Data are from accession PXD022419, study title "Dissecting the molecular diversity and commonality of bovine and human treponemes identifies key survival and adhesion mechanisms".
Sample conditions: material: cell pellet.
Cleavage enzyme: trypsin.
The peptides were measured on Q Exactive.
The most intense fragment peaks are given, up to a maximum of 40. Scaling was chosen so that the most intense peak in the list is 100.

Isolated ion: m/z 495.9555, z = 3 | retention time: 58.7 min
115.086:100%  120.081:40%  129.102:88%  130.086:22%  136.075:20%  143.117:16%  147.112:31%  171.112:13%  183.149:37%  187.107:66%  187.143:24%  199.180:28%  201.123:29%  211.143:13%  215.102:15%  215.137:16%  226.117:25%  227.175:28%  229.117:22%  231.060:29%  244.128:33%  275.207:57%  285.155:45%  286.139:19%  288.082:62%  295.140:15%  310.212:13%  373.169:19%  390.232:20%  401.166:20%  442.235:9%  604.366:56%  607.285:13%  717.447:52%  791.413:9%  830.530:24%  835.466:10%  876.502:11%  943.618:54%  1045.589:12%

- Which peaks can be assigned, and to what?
  - 115.086: a2
- 129.102: y1-H2O
- 130.086: y1-NH3
- 147.112: y1
- 187.107: y3-NH3²⁺
- 275.207: y2
- 286.139: internal DGI
- 288.082: internal DDG
- 390.232: y3
- 401.166: internal DDGI
- 604.366: y5
- 717.447: y6
- 830.530: y7
- 943.618: y8

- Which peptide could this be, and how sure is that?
  AADDGILLITLDKK
Estimated probability: 99%
Alternative assignments: none close